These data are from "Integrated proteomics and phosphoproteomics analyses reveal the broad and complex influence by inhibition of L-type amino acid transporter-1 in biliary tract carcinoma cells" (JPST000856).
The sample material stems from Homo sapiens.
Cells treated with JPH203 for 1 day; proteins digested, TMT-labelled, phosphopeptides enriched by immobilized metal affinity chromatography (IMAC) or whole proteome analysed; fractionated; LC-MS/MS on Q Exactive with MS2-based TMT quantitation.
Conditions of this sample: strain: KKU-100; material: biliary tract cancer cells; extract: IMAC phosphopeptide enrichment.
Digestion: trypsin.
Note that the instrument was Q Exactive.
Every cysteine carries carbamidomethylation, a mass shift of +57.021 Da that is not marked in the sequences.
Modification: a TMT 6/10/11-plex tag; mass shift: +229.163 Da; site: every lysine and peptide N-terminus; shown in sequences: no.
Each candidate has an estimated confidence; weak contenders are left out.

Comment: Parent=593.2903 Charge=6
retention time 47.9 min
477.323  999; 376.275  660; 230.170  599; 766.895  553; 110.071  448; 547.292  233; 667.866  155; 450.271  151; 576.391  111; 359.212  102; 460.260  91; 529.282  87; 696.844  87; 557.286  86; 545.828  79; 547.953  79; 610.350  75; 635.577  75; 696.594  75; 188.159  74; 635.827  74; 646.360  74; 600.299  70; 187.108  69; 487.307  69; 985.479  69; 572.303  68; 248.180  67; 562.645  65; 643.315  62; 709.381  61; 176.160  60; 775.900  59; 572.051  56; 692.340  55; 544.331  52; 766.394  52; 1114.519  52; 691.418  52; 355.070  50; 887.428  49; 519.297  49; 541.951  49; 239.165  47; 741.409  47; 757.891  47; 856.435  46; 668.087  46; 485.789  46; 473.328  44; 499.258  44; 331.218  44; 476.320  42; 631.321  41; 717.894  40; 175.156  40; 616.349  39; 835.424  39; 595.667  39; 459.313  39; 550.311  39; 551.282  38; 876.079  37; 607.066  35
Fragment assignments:
  376.275 y1+
  477.323 y2+
  239.165 y2++
  576.391 y3+
  691.418 y4+
  359.212 b1+
  460.260 b2+
  547.292 b3+
  646.360 b4+
  545.828 b6++
  610.350 b7++
  667.866 b8++
  459.313 y2-H2O+
  529.282 b3-H2O+
  709.381 b9-H3PO4++
  766.895 b10-H3PO4++
  835.424 b11-H3PO4++
  331.218 a1+
  519.297 a3+
  187.108 internal SV
  487.307 internal KE
  616.349 internal EEK
  110.071 H immonium
  230.170 intact tag
Candidate: ETSVSKEDT[Phospho]DHEEKAS[Phospho]NEDVTK
Confidence in the match: 99%
Modifications: phosphorylation on T9 and phosphorylation on S16
Theoretical neutral mass: 3553.6885 Da
Precursor error: +2.7 ppm
Share of listed intensity explained: 67%
Cleavages seen: 11 of 21
Protein match: PC4 and SFRS1-interacting protein (PSIP1, O75475)
Species: Homo sapiens
Order taken from the database: S5-K6, T9-E18